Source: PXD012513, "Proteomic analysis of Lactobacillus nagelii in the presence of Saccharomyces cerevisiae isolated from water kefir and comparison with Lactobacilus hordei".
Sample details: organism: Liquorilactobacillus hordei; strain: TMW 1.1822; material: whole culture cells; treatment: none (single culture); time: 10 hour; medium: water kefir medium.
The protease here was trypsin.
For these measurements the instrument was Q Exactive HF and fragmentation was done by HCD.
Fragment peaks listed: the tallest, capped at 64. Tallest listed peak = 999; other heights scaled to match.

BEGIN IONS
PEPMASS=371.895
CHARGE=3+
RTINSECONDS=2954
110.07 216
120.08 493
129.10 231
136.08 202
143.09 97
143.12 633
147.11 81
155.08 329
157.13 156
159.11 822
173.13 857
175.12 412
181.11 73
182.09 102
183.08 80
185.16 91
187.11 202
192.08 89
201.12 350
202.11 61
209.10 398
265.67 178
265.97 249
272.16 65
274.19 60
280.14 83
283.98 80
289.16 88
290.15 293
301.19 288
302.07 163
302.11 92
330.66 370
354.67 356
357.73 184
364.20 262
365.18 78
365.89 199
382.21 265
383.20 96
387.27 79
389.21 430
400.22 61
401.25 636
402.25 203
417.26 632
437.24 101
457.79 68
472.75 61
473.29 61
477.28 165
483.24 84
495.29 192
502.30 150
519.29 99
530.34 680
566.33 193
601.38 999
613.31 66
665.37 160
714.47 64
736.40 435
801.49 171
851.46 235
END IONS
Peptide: QAISLAINRK [firm, 99%]
Modified residues: none | Elemental formula: C48H88N16O14 | Calculated monoisotopic mass: 1112.6666 Da | Intensity explained: 35% | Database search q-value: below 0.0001 | Source protein: Peptide ABC transporter substrate-binding protein (BSQ49_11180, A0A3S6QWT5) | Location: 309-318 | Neutral mass: 1112.663 Da | Order not fixed by the main ion series: Q1-A2, N8-R9
Peak identities: 601.38 -> y5+; 530.34 -> y4+; 401.25 -> y7++; 417.26 -> y3+; 301.19 -> y5++; 382.21 -> b4-H2O+; 129.10 -> y1-H2O+; 365.89 -> precursor-H2O+++; 566.33 -> b6-H2O+; 495.29 -> b5-H2O+; 357.73 -> y6++; 265.67 -> y4++; 801.49 -> y7+; 182.09 -> b2-H2O+; 147.11 -> y1+; 183.08 -> b2-NH3+; 457.79 -> y8++; 272.16 -> internal AIS; 714.47 -> y6+; 400.22 -> b4+
Probable co-eluting peptide: GLAHAYLVDR/3 at m/z 372.20, with 175.12 -> y1+; 290.15 -> y2+; 389.21 -> y3+; 502.30 -> y4+; 613.31 -> b6+; 665.37 -> y5+; 736.40 -> y6+